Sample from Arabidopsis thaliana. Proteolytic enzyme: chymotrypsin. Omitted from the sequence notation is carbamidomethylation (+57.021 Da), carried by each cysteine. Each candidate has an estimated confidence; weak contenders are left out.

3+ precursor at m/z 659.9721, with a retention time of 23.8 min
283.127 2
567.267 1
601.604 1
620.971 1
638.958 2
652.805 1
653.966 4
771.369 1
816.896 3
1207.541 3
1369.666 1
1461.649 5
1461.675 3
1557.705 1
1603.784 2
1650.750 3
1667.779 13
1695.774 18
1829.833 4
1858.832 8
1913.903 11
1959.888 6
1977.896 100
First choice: GTPTREEIRCM[Oxidation]NPHYT (70%)
Measured neutral mass: 1976.894 Da
Peak labels: 283.13 y2, 653.97 precursor-H2O+++, 771.37 b7, 1207.54 y9, 1461.65 b12, 1667.78 a14, 1695.77 b14, 1858.83 b15, 1977.90 precursor